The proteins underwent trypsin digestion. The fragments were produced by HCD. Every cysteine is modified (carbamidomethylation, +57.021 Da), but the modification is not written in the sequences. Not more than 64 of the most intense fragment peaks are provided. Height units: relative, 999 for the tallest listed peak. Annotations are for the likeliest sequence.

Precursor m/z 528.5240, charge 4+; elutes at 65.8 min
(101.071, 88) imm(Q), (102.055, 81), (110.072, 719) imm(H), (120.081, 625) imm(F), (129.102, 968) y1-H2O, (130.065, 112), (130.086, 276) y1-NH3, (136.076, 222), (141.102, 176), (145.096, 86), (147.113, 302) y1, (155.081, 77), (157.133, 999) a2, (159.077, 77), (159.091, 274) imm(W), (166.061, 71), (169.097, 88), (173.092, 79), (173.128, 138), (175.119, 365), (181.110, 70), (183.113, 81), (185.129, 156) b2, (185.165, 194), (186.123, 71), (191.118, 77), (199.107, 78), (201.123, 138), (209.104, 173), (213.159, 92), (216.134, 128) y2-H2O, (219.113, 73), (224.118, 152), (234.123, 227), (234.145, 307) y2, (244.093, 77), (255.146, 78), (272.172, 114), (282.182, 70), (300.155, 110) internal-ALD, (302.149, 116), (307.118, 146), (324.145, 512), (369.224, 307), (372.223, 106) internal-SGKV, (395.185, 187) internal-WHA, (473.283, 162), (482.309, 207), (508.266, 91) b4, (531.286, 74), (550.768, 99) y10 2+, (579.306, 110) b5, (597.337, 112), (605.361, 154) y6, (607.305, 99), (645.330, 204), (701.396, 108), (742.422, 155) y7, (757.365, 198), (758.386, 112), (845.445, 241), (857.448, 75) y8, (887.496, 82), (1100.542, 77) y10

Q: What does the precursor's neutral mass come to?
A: 2110.067 Da [(m/z − 1.00728) × 4].

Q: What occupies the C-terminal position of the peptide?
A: K, lysine.

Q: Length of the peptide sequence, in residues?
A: Residues: 19.

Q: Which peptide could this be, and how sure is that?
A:
  AIWHAFTALDQDHSGKVSK	0.99

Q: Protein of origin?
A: Switch-associated protein 70 (SWAP70, Q9UH65), residues 11 to 29.